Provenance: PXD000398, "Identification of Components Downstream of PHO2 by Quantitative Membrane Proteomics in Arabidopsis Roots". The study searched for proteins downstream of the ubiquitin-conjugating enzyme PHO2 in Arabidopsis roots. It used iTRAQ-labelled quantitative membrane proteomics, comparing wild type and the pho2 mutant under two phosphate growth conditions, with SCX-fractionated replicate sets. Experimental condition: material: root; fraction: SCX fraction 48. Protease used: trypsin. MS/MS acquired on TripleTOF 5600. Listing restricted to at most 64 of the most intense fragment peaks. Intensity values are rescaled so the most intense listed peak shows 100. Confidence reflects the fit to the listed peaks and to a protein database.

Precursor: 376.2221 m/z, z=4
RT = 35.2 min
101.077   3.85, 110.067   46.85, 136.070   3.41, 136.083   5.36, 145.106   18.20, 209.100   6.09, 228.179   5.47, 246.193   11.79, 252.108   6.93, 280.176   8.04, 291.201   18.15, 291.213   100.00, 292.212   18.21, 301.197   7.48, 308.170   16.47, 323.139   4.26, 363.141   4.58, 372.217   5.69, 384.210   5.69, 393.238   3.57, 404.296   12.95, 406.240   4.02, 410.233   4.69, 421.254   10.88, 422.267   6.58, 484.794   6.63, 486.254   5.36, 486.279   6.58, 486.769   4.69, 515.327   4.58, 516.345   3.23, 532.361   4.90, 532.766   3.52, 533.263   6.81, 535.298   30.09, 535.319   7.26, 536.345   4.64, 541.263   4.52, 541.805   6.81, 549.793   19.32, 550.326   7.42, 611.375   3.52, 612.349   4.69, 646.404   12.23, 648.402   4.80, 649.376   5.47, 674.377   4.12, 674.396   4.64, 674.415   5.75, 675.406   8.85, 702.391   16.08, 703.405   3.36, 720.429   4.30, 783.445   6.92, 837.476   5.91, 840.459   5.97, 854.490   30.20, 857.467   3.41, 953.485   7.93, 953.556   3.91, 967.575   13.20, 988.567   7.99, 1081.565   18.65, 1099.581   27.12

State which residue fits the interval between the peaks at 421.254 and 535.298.
The gap comes to 114.044. The residue that fits is asparagine (N), residue mass 114.043.

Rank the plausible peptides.
[iTRAQ4plex]-YLNLAHNQLK[iTRAQ4plex] (high, 99%)

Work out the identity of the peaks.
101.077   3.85 unknown, 110.067   46.85 unknown, 136.070   3.41 unknown, 136.083   5.36 unknown, 145.106   18.20 unknown, 209.100   6.09 internal-AH, 228.179   5.47 unknown, 246.193   11.79 unknown, 252.108   6.93 internal-HN, 280.176   8.04 a1+, 291.201   18.15 unknown, 291.213   100.00 y1+, 292.212   18.21 unknown, 301.197   7.48 unknown, 308.170   16.47 b1+, 323.139   4.26 unknown, 363.141   4.58 unknown, 372.217   5.69 unknown, 384.210   5.69 unknown, 393.238   3.57 unknown, 404.296   12.95 y2+, 406.240   4.02 unknown, 410.233   4.69 unknown, 421.254   10.88 b2+, 422.267   6.58 unknown, 484.794   6.63 unknown, 486.254   5.36 unknown, 486.279   6.58 unknown, 486.769   4.69 unknown, 515.327   4.58 y3-NH3+, 516.345   3.23 unknown, 532.361   4.90 y3+, 532.766   3.52 unknown, 533.263   6.81 unknown, 535.298   30.09 b3+, 535.319   7.26 unknown, 536.345   4.64 unknown, 541.263   4.52 unknown, 541.805   6.81 unknown, 549.793   19.32 b8++, 550.326   7.42 unknown, 611.375   3.52 unknown, 612.349   4.69 unknown, 646.404   12.23 y4+, 648.402   4.80 unknown, 649.376   5.47 unknown, 674.377   4.12 unknown, 674.396   4.64 unknown, 674.415   5.75 unknown, 675.406   8.85 unknown, 702.391   16.08 b5-NH3+, 703.405   3.36 unknown, 720.429   4.30 unknown, 783.445   6.92 y5+, 837.476   5.91 unknown, 840.459   5.97 unknown, 854.490   30.20 y6+, 857.467   3.41 unknown, 953.485   7.93 b7-NH3+, 953.556   3.91 unknown, 967.575   13.20 y7+, 988.567   7.99 unknown, 1081.565   18.65 unknown, 1099.581   27.12 unknown

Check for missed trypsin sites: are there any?
No site was missed.